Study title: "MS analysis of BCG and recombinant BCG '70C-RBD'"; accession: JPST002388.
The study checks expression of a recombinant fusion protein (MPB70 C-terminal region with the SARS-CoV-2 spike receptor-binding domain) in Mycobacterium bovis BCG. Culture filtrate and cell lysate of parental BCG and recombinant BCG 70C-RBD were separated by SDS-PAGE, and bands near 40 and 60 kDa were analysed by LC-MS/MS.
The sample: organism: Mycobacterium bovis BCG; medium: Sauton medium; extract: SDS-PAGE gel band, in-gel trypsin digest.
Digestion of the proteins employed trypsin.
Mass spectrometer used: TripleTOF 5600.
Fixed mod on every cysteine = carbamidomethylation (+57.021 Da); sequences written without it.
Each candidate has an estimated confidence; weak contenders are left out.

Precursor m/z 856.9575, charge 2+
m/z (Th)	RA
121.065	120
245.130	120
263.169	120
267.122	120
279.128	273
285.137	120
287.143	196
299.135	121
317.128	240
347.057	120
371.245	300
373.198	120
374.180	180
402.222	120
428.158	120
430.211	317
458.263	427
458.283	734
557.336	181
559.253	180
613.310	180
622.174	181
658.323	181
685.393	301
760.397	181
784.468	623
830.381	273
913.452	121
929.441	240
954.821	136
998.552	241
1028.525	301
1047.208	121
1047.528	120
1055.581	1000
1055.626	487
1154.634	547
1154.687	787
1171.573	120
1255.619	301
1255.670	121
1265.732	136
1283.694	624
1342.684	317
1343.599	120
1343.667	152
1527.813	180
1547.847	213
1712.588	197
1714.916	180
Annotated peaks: {"int ML": 245.130, "b_3": 317.128, "y_3": 371.245, "b_4": 430.211, "y_4": 458.263, "y_5": 557.336, "b_5": 559.253, "b_6": 658.323, "y_6": 685.393, "y_7": 784.468, "b_8": 830.381, "b_9": 929.441, "y_9": 998.552, "b_10": 1028.525, "y_10": 1055.581, "y_11": 1154.634, "b_12": 1255.619, "y_12": 1283.694, "b_13": 1342.684, "y_14": 1527.813}
Peptide matches:
- GQMLEVGDVVQVSPVR [confident]
Modifications: none
Theoretical neutral mass: 1711.8927 Da
Error: +4.5 ppm
Explained intensity: 53%
Cleavages seen: 12 of 15
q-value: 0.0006
Order not shown by the fragments: G1-Q2, P14-R16